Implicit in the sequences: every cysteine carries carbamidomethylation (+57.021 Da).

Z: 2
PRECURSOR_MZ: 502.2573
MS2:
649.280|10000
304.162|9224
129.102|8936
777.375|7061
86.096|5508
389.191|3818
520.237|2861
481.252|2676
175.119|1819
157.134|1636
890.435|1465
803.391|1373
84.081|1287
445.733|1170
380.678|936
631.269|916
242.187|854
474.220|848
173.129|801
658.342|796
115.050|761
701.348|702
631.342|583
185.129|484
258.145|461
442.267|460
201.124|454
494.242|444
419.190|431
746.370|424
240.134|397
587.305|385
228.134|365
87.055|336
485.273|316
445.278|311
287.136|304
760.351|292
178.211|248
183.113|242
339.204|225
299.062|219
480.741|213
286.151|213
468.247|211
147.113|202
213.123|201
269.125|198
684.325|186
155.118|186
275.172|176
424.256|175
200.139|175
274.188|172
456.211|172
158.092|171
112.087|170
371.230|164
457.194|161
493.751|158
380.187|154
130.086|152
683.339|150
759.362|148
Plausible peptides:
1. [Acetyl]-ALKETDER (0.99)
Chemical formula: C41H70N12O17
Mass error: +1.8 ppm
Backbone bonds with an ion: 7 of 7
Observed mass: 1002.500 Da
Order not shown by the fragments: none
Identified fragments:
84.081 immonium K-NH3
86.096 immonium L/I
112.087 immonium R-NH3
158.092 y1-NH3
175.119 y1
240.134 int. KE-H2O
242.187 int. LK
258.145 int. KE
286.151 y2-H2O
287.136 y2-NH3
304.162 y2
371.230 int. LKE
380.187 y6-H2O^2+
380.678 y6-NH3^2+
389.191 y6^2+
419.190 y3
445.733 y7^2+
474.220 int. KETD
520.237 y4
631.269 y5-H2O
649.280 y5
759.362 y6-H2O
760.351 y6-NH3
777.375 y6

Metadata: Sample from Borreliella burgdorferi. Sample details: run type: fraction series; strain: B31-5A4; extract: total proteome, high pH reversed-phase fractionation; fraction: fraction 4.